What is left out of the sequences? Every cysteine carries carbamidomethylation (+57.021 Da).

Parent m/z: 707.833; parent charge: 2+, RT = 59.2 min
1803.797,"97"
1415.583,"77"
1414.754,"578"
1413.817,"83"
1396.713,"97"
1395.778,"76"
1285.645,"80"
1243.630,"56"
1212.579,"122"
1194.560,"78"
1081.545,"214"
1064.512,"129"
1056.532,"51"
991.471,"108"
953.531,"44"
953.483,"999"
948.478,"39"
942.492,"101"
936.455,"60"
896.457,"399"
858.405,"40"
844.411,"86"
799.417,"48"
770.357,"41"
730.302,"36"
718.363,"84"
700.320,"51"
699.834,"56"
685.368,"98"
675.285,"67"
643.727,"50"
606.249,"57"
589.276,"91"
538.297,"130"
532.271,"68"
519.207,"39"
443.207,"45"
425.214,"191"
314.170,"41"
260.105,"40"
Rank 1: MAMQGPNFISYR
Probability correct: 99%
PTMs: none | Chemical formula: C62H95N17O17S2 | Measured neutral mass: 1413.651 Da | Residues whose order the peaks leave open: M1-A2, S10-R12
Marked peaks: 260.105: internal MQ, 425.214: y3, 519.207: b5, 532.271: y9-H2O²⁺, 538.297: y4, 685.368: y5, 730.302: b7, 799.417: y6, 896.457: y7, 936.455: y8-NH3, 953.483: y8, 1064.512: y9-NH3, 1081.545: y9, 1194.560: y10-H2O, 1212.579: y10

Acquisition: Digestion was done with trypsin. For these measurements the instrument was timsTOF Pro.